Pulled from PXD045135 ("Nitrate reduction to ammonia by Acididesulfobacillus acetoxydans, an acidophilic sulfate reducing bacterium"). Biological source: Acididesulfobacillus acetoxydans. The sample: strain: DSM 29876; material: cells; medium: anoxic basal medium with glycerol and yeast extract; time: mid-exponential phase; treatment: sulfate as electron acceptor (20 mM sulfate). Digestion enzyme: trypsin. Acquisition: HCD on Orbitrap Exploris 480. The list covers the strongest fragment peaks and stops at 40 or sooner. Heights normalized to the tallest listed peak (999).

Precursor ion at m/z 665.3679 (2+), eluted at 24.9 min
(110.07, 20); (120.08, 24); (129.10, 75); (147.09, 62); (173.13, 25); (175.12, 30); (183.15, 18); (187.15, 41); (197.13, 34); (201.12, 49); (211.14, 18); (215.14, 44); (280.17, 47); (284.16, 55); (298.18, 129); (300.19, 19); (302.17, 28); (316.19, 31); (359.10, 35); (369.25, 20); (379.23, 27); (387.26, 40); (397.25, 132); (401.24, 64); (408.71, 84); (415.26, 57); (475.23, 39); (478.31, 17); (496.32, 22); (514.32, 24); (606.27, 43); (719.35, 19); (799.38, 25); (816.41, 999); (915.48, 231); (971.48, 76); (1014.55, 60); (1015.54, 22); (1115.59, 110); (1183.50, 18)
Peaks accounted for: {"y1": 175.12, "y5": 475.23, "y6": 606.27, "y7": 719.35, "y8": 816.41, "y8²⁺": 408.71, "y9": 915.48, "y10": 1014.55, "y11": 1115.59, "b2": 215.14, "b3": 316.19, "b4": 415.26, "b5": 514.32, "y8-NH3": 799.38, "b2-H2O": 197.13, "b3-H2O": 298.18, "b4-H2O": 397.25, "b5-H2O": 496.32, "a2": 187.15, "a4": 387.26, "int(TV-CO)": 173.13, "int(PI-CO)": 183.15, "int(TV)": 201.12, "int(PI)": 211.14, "int(TTV-H2O)": 284.16, "int(TVV)": 300.19, "int(TTV)": 302.17, "int(TTVV)": 401.24}
Call: ITTVVPIMGGGER
Conf.: very high
Other possibilities: none
Modifications: none
Source protein: Global transcriptional regulator CodY (codY, A0A8S0XCK3)
Protein positions: 112-124
Measured neutral mass: 1328.721 Da
Stretches of unproven order: I1-T2, G9-E12